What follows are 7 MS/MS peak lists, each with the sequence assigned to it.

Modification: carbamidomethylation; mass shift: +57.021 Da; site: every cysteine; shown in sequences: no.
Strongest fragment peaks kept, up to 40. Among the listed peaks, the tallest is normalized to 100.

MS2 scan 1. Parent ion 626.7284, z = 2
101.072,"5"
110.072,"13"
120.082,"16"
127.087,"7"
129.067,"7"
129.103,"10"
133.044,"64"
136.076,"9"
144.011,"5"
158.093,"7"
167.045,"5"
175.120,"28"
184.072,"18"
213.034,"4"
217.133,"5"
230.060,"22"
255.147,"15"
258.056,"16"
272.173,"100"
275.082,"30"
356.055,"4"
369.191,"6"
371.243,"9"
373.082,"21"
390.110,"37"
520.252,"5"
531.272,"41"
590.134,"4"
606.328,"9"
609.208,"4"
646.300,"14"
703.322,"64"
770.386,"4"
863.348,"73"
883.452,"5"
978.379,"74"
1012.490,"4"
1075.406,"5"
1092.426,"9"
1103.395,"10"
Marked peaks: y2 (272.173) | y8 (978.379) | y7 (863.348) | y6 (703.322) | a1 (133.044) | y4 (531.272) | b3 (390.110) | b2 (275.082) | y1 (175.120) | b3-NH3 (373.082) | b2-NH3 (258.056) | y2-NH3 (255.147) | y5 (646.300) | y3 (371.243) | y9 (1092.426) | y1-NH3 (158.093) | y9-NH3 (1075.406) | b5-NH3 (590.134)
Sequence: CNDCGDCVPR
Reliability: high

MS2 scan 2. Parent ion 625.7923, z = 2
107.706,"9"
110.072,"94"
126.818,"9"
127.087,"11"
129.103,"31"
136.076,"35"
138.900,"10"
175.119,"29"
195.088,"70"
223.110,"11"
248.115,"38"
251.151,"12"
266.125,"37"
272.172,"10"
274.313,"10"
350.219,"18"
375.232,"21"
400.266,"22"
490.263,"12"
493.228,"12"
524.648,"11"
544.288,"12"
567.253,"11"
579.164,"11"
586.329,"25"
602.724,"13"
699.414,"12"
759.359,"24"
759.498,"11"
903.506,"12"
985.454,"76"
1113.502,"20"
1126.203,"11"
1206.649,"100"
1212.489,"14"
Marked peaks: imm. H (110.072) | y9 (985.454) | b2 (195.088) | b3-H2O (248.115) | b3 (266.125) | y1 (175.119) | y7 (759.359) | y3 (375.232) | y11 (1113.502) | y9²⁺ (493.228) | y4 (490.263)
Sequence: HGAPEGPDDLSR
Reliability: high

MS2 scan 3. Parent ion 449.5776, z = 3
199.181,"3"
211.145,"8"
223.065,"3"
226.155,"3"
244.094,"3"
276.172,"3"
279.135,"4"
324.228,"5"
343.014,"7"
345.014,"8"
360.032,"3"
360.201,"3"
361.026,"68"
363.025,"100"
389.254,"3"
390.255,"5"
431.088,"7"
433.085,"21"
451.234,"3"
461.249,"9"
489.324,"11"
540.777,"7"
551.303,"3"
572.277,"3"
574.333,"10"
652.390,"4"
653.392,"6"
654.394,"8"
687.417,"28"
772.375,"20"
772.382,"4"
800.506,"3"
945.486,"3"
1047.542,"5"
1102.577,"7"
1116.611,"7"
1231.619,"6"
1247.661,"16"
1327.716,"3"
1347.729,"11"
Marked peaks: y6 (772.375) | y10 (1247.661) | b6-H2O (654.394) | y8 (1047.542)
Sequence: VSLFKPHFTDR
Reliability: fairly high

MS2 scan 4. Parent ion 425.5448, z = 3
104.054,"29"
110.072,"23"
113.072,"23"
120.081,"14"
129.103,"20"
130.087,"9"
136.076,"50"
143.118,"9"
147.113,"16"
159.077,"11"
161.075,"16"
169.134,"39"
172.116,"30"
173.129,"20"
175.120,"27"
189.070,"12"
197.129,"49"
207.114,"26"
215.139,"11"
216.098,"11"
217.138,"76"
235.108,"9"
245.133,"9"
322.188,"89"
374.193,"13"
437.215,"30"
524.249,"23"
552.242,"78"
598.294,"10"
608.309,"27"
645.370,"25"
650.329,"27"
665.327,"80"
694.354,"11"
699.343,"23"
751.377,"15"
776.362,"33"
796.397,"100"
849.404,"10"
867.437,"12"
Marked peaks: y7 (796.397) | a2 (217.138) | imm. Y (136.076) | imm. M (104.054) | y6 (699.343) | imm. H (110.072) | y1-H2O (129.103) | y1 (147.113) | y8 (867.437) | y5 (598.294) | b2 (245.133) | y1-NH3 (130.087)
Sequence: MIYAPTQEHGK
Reliability: high

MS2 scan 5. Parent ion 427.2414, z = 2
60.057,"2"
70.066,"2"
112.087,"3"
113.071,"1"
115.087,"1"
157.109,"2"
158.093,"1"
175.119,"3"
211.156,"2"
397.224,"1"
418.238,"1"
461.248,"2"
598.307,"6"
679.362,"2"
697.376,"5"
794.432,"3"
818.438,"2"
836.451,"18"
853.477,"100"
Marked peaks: parent (853.477) | y6 (598.307) | y7 (697.376) | imm. R-NH3 (112.087) | y1 (175.119) | b7 (679.362) | y5 (461.248) | y1-H2O (157.109) | y1-NH3 (158.093) | parent-H2O²⁺ (418.238)
Sequence: RVHAASGR
Reliability: fairly high

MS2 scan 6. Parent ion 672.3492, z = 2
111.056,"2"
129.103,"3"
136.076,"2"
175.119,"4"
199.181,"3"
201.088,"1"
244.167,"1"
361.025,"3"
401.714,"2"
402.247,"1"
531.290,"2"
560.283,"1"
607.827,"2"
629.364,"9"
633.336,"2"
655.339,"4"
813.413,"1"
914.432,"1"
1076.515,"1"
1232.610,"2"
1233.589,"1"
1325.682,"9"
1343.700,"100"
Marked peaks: parent (1343.700) | y1 (175.119) | y5 (531.290) | y11²⁺ (607.827) | y7²⁺ (401.714) | b2 (201.088) | y4 (402.247) | b7 (813.413) | y8-NH3 (914.432)
Sequence: EAIVERDEVGAR
Reliability: fairly high

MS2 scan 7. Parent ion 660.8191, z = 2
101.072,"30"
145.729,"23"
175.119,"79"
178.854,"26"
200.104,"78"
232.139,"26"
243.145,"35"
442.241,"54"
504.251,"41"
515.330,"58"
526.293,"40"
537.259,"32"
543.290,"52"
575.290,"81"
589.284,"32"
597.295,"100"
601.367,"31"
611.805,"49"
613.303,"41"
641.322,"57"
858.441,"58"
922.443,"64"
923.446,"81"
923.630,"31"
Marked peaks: y5 (575.290) | y1 (175.119) | b3 (200.104) | y8 (922.443) | y8-CH4SO (858.441) | y4 (504.251) | a2 (101.072)
Sequence: AGAAQTM[Oxidation]VASNQR
Reliability: fairly high

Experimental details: In terms of species, the sample is from Enterobacter cloacae. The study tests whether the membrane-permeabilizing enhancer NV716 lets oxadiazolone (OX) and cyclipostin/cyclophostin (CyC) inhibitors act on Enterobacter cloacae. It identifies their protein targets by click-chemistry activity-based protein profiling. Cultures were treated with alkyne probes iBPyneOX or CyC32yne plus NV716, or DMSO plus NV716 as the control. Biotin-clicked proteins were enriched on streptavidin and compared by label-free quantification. The protein sample was treated with trypsin for digestion. Source instrument: Q Exactive Plus. Peaks come from MaxQuant's processed lists, in which most multiply charged fragments are given as 1+.